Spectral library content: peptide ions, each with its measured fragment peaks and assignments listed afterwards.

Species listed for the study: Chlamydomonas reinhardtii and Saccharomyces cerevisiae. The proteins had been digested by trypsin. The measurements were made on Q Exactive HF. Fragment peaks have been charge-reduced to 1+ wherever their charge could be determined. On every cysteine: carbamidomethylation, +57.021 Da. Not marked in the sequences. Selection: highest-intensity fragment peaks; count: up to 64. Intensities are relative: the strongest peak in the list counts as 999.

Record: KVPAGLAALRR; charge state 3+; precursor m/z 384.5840
83.049 | 19
84.044 | 29
84.081 | 220 [imm(K-NH3)]
85.011 | 53
86.097 | 334 [imm(L/I)]
92.016 | 21
101.071 | 30
102.055 | 28
102.092 | 216
103.022 | 43
103.039 | 155
110.072 | 83
111.043 | 23
112.087 | 33 [imm(R-NH3)]
117.054 | 24
120.081 | 127
122.081 | 26
123.117 | 53
129.054 | 55
129.065 | 31
129.102 | 572
130.086 | 51
134.993 | 46
136.076 | 121
141.102 | 53
143.070 | 20
143.117 | 19
145.049 | 20
147.113 | 85
152.070 | 28
157.134 | 64
158.092 | 19 [y1-NH3]
160.042 | 19
169.099 | 33
169.965 | 20
175.119 | 159 [y1]
183.149 | 84
185.080 | 19
185.128 | 45
187.095 | 38
193.098 | 30
197.129 | 35
199.179 | 25
211.143 | 24 [b2-NH3]
223.849 | 39
225.083 | 36
226.119 | 42 [int(PAG)]
228.169 | 27 [b2]
265.106 | 29
275.090 | 25
293.100 | 75
293.138 | 35
311.110 | 26
311.206 | 24
367.135 | 61
413.214 | 19
569.348 | 21 [y5-NH3]
586.373 | 21 [y5]
750.458 | 21
756.483 | 73 [y7]
827.522 | 141 [y8]
907.549 | 63 [y9-NH3]
924.572 | 999 [y9]
1023.642 | 50 [y10]
P(correct): 99%

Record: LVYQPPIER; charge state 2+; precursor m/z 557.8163
84.081 | 70
85.011 | 74
86.097 | 438 [imm(L/I)]
87.027 | 52
92.017 | 39
101.005 | 26
101.071 | 37 [imm(Q)]
103.022 | 82
103.039 | 165
110.072 | 71
117.055 | 44
118.999 | 48
119.050 | 28
120.081 | 154
121.032 | 37
129.054 | 63
129.102 | 129
130.086 | 32
134.993 | 115
135.047 | 31
136.076 | 469 [imm(Y)]
143.070 | 35
147.113 | 61
153.003 | 36
157.134 | 32
173.128 | 55
175.119 | 194 [y1]
178.053 | 119
181.098 | 165
185.165 | 379 [a2]
199.180 | 33
200.139 | 38
201.124 | 61
210.026 | 140
213.160 | 207 [b2]
215.139 | 29
221.128 | 29
228.133 | 36
230.081 | 111
245.077 | 39
249.120 | 24
275.102 | 40
279.121 | 26
292.129 | 177 [int(YQ)]
323.147 | 46
329.156 | 25
369.122 | 29
485.282 | 95
514.297 | 67 [y4]
517.239 | 33
539.207 | 41
589.348 | 55
592.286 | 32
594.323 | 55 [y5-NH3]
611.351 | 999 [y5]
616.366 | 28
653.349 | 25
704.377 | 26
722.382 | 55 [y6-NH3]
739.408 | 80 [y6]
805.425 | 92
888.456 | 28
902.471 | 290 [y7]
929.490 | 36
P(correct): 99%